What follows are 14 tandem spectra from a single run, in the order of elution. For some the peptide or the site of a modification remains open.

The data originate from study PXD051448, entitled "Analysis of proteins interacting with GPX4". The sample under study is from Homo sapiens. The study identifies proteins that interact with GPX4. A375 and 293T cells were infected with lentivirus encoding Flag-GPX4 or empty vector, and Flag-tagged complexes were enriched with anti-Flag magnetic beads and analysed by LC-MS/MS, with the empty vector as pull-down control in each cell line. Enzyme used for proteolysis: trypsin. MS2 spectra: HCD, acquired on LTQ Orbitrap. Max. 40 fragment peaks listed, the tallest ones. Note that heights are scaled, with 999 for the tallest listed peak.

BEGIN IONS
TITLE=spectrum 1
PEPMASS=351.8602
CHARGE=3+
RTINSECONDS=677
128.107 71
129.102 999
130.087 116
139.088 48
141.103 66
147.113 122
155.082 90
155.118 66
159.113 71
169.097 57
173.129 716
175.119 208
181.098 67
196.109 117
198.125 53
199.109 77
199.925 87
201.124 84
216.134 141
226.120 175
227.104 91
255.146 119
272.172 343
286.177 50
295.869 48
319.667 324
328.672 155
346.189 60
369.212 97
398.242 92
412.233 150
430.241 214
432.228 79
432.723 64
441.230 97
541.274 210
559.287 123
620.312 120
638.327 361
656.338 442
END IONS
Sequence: SIS[Dehydrated]KPEGTPR
Reliability: 70%
Next best: S[Dehydrated]ISKPEGTPR - 10%; anything else - 20%
Too few site-determining ions to place the modification firmly.
Precursor neutral mass: 1052.559 Da
Fragment matches (first sequence): 173.129 a2, 175.119 y1, 181.098 int TP-H2O, 198.125 int S[Dehydrated]K, 199.109 int TP, 201.124 b2, 227.104 int PE, 255.146 y2-NH3, 272.172 y2, 319.667 y6-H2O^2, 328.672 y6^2, 346.189 p-NH3^3, 398.242 b4, 412.233 y4-H2O, 430.241 y4, 541.274 y5-H2O, 559.287 y5, 638.327 y6-H2O, 656.338 y6

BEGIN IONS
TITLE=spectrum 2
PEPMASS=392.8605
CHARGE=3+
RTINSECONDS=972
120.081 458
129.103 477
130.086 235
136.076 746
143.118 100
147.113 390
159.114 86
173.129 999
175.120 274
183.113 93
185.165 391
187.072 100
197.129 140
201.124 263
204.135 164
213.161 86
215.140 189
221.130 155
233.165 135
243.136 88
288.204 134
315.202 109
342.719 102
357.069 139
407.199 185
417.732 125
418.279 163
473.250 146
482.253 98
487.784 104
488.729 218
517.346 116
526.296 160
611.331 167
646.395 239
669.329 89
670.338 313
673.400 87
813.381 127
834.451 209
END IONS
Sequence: SLYSDH[Carbamidomethyl]ELR
Reliability: 55%
Next best: SLYSDHE[Carbamidomethyl]LR - 20%; anything else - 25%
Too few site-determining ions to place the modification firmly.
Precursor neutral mass: 1175.560 Da
Fragment matches (first sequence): 136.076 imm Y, 173.129 a2, 175.120 y1, 183.113 b2-H2O, 201.124 b2, 288.204 y2, 407.199 y6^2, 488.729 y7^2, 611.331 y4, 813.381 y6

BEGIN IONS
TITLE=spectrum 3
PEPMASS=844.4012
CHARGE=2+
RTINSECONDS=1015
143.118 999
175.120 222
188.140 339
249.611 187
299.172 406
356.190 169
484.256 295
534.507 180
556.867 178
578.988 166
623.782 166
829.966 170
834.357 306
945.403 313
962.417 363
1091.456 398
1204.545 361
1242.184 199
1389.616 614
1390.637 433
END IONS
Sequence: [Carbamidomethyl]-LQGQLEQGDDTAAER
Reliability: 65%
Next best: anything else - 35%
Precursor neutral mass: 1686.788 Da
Fragment matches: 143.118 a1, 175.120 y1, 299.172 b2, 356.190 b3, 484.256 b4, 834.357 y8, 945.403 y9-NH3, 962.417 y9, 1091.456 y10, 1204.545 y11, 1389.616 y13

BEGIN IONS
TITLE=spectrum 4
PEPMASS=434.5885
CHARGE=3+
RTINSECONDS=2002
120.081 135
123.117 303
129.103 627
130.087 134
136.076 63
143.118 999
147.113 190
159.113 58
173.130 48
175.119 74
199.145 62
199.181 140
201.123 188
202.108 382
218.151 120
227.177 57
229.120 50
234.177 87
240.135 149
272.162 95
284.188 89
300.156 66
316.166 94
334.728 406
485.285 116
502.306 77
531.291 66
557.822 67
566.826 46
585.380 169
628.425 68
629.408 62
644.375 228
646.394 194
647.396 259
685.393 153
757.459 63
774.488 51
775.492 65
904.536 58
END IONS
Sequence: [Carbamidomethyl]-IEVEKPFAIAK
Reliability: 65%
Next best: IE[Carbamidomethyl]VEKPFAIAK - 5%; anything else - 30%
Too few site-determining ions to place the modification firmly.
Precursor neutral mass: 1300.744 Da
Fragment matches (first sequence): 120.081 imm F, 129.103 y1-H2O, 130.087 y1-NH3, 143.118 a1, 147.113 y1, 201.123 y2-NH3, 218.151 y2, 272.162 a2, 300.156 b2, 316.166 int PFA, 646.394 y6, 757.459 y7-NH3, 774.488 y7

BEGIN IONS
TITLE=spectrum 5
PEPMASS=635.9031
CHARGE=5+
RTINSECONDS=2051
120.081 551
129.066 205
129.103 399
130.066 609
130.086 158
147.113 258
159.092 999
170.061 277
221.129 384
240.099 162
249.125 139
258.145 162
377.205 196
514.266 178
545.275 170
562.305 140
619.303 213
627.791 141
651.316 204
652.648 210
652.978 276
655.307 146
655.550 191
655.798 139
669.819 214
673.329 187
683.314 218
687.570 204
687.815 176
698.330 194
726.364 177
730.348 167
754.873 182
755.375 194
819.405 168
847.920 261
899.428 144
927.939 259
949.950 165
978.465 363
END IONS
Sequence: KETWQQGNTFTC[Carbamidomethyl]SVLHEGLH[Carbamidomethyl]NHHTEK
Reliability: 15%
Next best: KETWQQGNTFTC[Carbamidomethyl]SVLH[Carbamidomethyl]EGLHNHHTEK - 10%; KETWQQGNTFTC[Carbamidomethyl]SVLHEGLHNH[Carbamidomethyl]HTEK - 5%; anything else - 70%
Too few site-determining ions to place the modification firmly.
Precursor neutral mass: 3174.479 Da
Fragment matches (first sequence): 120.081 imm F, 129.103 y1-H2O, 130.066 y2-NH3^2, 130.086 y1-NH3, 147.113 y1, 159.092 imm W, 249.125 y4-NH3^2, 258.145 b2, 377.205 y3, 514.266 y4, 545.275 b4, 651.316 y5, 652.648 y16^3, 652.978 y16^3 isotope, 673.329 b5, 698.330 y11^2, 754.873 y12^2, 755.375 y12^2 isotope, 847.920 y14^2, 927.939 y15^2, 978.465 y16^2

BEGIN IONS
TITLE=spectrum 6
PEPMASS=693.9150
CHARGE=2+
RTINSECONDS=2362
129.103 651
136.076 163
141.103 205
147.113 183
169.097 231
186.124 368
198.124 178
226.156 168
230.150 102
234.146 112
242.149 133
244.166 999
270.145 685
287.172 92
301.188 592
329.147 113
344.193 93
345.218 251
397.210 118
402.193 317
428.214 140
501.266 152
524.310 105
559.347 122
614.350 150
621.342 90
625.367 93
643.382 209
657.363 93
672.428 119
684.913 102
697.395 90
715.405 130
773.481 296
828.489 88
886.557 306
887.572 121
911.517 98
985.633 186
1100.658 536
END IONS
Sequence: [Carbamidomethyl]-TKDVLTITLTPK
Reliability: 55%
Next best: TK[Carbamidomethyl]DVLTITLTPK - 20%; anything else - 25%
Too few site-determining ions to place the modification firmly.
Precursor neutral mass: 1385.815 Da
Fragment matches (first sequence): 129.103 y1-H2O, 147.113 y1, 226.156 y2-H2O, 244.166 y2, 270.145 b2-NH3, 287.172 b2, 345.218 y3, 402.193 b3, 501.266 b4, 559.347 y5, 614.350 b5, 672.428 y6, 684.913 p-H2O^2, 697.395 b6-H2O, 715.405 b6, 773.481 y7, 828.489 b7, 886.557 y8, 911.517 b8-H2O, 985.633 y9, 1100.658 y10

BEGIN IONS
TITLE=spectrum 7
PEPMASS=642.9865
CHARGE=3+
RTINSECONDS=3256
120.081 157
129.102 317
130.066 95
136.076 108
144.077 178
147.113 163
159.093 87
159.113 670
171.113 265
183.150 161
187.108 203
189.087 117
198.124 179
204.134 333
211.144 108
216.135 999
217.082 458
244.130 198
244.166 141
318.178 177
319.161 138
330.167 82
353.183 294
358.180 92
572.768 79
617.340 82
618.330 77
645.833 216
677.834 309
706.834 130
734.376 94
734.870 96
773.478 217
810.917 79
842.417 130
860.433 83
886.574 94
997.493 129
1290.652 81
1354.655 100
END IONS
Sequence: [Carbamidomethyl]-SVSELPIM[Oxidation]HQDWLNGK
Reliability: 65%
Next best: anything else - 35%
Precursor neutral mass: 1925.938 Da
Fragment matches: 129.102 y1-H2O, 147.113 y1, 159.093 imm W, 183.150 int LP-CO, 187.108 y2-NH3, 189.087 int SE-CO, 204.134 y2, 211.144 int LP, 216.135 y4^2, 217.082 int SE, 244.130 b2, 318.178 y3, 330.167 int SEL, 358.180 y6-NH3^2, 572.768 y9^2, 617.340 y5, 645.833 y11-CH4SO^2, 677.834 y11^2, 734.376 y12^2, 842.417 y14^2, 860.433 y7, 997.493 y8, 1354.655 y11

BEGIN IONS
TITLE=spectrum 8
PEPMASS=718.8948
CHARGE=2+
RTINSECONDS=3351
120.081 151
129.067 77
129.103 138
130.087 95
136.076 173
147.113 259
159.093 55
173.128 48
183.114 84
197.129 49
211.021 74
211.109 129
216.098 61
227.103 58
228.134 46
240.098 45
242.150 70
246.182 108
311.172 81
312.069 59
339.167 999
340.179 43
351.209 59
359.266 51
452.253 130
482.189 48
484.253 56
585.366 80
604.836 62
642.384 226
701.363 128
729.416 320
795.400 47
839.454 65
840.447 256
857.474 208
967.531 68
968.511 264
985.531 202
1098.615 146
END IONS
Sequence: QP[Oxidation]PIQSTAGAVPVR
Reliability: 20%
Next best: QPP[Oxidation]IQSTAGAVPVR - 20%; anything else - 60%
Too few site-determining ions to place the modification firmly.
Precursor neutral mass: 1435.775 Da
Fragment matches (first sequence): 216.098 int QS, 228.134 int GAV, 242.150 int IQ, 840.447 y9-NH3, 857.474 y9, 967.531 y10-H2O, 968.511 y10-NH3, 985.531 y10, 1098.615 y11

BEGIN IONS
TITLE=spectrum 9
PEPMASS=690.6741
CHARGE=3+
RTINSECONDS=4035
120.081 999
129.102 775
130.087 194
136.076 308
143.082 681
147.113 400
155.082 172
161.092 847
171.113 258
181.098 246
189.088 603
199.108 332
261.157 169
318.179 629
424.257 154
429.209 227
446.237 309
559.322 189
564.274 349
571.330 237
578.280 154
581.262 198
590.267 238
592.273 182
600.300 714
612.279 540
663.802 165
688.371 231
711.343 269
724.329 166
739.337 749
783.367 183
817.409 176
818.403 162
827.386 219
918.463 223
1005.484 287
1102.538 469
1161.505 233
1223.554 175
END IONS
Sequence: unidentified
Precursor neutral mass: 2069.000 Da

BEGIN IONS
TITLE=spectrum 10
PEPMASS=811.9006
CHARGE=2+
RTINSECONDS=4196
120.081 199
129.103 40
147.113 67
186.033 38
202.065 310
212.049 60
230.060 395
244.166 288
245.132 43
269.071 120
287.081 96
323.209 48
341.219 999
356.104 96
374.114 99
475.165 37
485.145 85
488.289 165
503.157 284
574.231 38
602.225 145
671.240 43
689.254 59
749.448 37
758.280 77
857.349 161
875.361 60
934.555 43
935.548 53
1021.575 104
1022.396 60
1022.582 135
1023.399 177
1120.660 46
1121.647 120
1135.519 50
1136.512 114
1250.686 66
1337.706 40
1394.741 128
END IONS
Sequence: VSADQM[Oxidation]TLSWFPPK
Reliability: 75%
Next best: anything else - 25%
Precursor neutral mass: 1621.787 Da
Fragment matches: 120.081 imm F, 129.103 y1-H2O, 147.113 y1, 244.166 y2, 323.209 y3-H2O, 341.219 y3, 488.289 y4, 1135.519 b10

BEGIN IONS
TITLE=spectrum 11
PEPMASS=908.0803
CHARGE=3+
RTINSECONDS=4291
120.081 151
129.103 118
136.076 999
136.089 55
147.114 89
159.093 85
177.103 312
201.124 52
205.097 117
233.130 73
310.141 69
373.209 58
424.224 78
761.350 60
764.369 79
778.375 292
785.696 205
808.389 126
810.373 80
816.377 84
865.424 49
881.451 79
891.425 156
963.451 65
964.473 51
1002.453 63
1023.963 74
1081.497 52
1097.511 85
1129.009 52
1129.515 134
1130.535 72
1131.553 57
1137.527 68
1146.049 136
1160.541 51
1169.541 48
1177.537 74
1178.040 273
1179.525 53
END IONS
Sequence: GFYPPDIYTEWKM[Oxidation]N[Deamidated]GQPQENYK
Reliability: 70%
Next best: GFYPPDIYTEW[Oxidation]KMN[Deamidated]GQPQENYK - 5%; anything else - 25%
Too few site-determining ions to place the modification firmly.
Precursor neutral mass: 2721.219 Da
Fragment matches (first sequence): 120.081 imm F, 129.103 y1-H2O, 136.076 imm Y, 147.114 y1, 159.093 imm W, 177.103 a2, 205.097 b2, 310.141 int PPD, 424.224 y3, 761.350 y6-NH3, 778.375 y6, 785.696 y19^3, 963.451 y8, 1097.511 y18-CH4SO^2, 1129.515 y18^2, 1169.541 y19-NH3^2, 1178.040 y19^2

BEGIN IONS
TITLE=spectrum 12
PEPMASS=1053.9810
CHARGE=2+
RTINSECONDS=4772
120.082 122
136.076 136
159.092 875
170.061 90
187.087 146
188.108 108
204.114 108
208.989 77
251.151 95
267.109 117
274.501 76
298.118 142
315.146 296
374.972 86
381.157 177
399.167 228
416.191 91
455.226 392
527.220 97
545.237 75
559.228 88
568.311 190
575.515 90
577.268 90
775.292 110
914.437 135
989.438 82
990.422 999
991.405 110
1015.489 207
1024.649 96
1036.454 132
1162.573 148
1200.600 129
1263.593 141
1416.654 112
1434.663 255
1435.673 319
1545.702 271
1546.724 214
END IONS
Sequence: ETWQQGNTFTC[Carbamidomethyl]SVLHEGL
Reliability: 90%
Next best: none found
Mods: carbamidomethylation on C11 | Elemental formula: C91H135N25O31S | Intensity explained: 56% | Precursor neutral mass: 2105.947 Da
Fragment matches: 120.082 imm F, 159.092 imm W, 251.151 int LH, 267.109 int HE, 315.146 int WQ, 399.167 b3-H2O, 416.191 int TWQ, 455.226 y4, 527.220 b4-H2O, 545.237 b4, 568.311 y5, 914.437 y8, 1015.489 y9, 1162.573 y10, 1263.593 y11, 1416.654 y13-H2O, 1434.663 y13, 1435.673 y13 isotope, 1545.702 y14-NH3

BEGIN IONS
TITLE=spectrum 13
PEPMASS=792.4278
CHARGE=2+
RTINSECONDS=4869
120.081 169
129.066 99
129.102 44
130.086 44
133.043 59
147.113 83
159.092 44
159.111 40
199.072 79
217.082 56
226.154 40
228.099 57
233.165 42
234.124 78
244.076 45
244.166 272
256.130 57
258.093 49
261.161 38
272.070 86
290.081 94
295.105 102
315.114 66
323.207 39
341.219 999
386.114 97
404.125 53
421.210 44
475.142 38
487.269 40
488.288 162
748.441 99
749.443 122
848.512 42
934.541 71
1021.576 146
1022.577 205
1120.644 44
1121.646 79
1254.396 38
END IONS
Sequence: IYGEPQTVLQNPPK
Reliability: 75%
Next best: anything else - 25%
Precursor neutral mass: 1582.841 Da
Fragment matches: 129.102 y1-H2O, 130.086 y1-NH3, 147.113 y1, 226.154 y2-H2O, 244.166 y2, 323.207 y3-H2O, 341.219 y3, 1121.646 y10

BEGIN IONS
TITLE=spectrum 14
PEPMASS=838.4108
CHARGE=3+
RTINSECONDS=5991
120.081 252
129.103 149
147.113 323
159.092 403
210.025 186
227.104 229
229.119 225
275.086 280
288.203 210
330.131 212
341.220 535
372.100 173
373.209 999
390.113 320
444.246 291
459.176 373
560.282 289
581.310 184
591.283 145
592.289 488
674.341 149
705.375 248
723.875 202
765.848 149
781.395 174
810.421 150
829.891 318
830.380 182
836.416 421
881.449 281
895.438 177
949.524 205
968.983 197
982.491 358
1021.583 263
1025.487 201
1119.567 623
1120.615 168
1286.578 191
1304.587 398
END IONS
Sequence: RFSWFIDDVEVHTAQTHAPEK
Reliability: 99%
Next best: none found
Mods: none | Elemental formula: C114H165N31O34 | Intensity explained: 60% | Precursor neutral mass: 2512.211 Da
Fragment matches: 120.081 imm F, 129.103 y1-H2O, 147.113 y1, 159.092 imm W, 227.104 int PE, 229.119 int ID, 330.131 int DDV, 373.209 y3, 444.246 y4, 459.176 int DDVE, 560.282 y10^2, 581.310 y5, 674.341 y12^2, 723.875 y13^2, 781.395 y14^2, 810.421 y7, 829.891 y15-H2O^2, 830.380 y15-NH3^2, 881.449 y8, 895.438 y16^2, 968.983 y17^2, 982.491 y9, 1119.567 y10